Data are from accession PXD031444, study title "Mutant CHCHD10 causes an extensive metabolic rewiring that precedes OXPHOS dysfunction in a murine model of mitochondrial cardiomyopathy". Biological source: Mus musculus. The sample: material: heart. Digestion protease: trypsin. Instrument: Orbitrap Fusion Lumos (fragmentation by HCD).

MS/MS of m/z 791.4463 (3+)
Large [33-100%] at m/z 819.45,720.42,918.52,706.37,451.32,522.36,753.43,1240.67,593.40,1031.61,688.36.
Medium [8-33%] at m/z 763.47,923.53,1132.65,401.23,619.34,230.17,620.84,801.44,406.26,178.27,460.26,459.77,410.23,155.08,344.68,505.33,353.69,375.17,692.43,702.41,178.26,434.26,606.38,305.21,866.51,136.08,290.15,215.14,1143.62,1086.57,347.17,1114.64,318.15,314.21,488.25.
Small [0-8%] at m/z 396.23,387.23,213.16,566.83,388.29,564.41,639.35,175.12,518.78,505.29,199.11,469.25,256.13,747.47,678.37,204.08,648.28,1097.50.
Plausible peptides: {"(+304.21)-EANSIVITPGYGLC(+57.02)AAK(+304.21)": "99%"}
Molecular formula: C93[13C]14H176N22[15N]4O31S; Matched intensity: 69%; Measured neutral mass: 2371.317 Da; Residues whose order the peaks leave open: G10-Y11
Peaks accounted for: 136.08 -> Imm-Y, 155.08 -> PG internal, 199.11 -> TP internal, 213.16 -> IV internal, 215.14 -> IT internal, 256.13 -> TPG internal, 305.21 -> cleaved tag, 314.21 -> VIT internal, 318.15 -> PGY internal, 375.17 -> PGYG internal, 406.26 -> a1, 434.26 -> b1, 451.32 -> y1, 488.25 -> PGYGL internal, 505.29 -> b2, 505.33 -> y2-17, 522.36 -> y2, 593.40 -> y3, 619.34 -> b3, 620.84 -> y9^2+, 648.28 -> PGYGLC(+57.02) internal, 678.37 -> a4, 688.36 -> b4-18, 706.37 -> b4, 753.43 -> y4, 801.44 -> b5-18, 819.45 -> b5, 866.51 -> y5, 918.52 -> b6, 923.53 -> y6, 1031.61 -> b7, 1114.64 -> b8-18, 1132.65 -> b8, 1143.62 -> y8, 1240.67 -> y9